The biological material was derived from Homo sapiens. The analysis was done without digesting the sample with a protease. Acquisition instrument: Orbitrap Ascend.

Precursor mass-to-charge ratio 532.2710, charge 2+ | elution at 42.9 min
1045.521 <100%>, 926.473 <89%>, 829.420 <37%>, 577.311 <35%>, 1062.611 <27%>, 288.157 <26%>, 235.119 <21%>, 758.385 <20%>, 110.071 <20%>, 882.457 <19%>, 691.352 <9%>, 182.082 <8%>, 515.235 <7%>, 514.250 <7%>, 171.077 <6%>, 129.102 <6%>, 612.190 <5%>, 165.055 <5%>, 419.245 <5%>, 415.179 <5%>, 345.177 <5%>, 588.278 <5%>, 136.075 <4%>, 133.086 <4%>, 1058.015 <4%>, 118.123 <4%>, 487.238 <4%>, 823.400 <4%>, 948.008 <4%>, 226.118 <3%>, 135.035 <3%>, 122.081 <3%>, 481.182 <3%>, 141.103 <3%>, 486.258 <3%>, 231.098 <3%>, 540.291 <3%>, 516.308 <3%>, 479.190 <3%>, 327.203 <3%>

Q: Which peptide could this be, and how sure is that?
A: {"HPAGLSYRY": "high, 99%"}

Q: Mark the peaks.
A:
182.082 y(1)
588.278 y(4)
758.385 y(6)
829.420 y(7)
926.473 y(8)
235.119 b(2)
882.457 b(8)
226.118 internal PAG
110.071 immonium H
136.075 immonium Y

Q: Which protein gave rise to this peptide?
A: Integrin alpha-X (ITGAX, P20702), residues 823 to 831.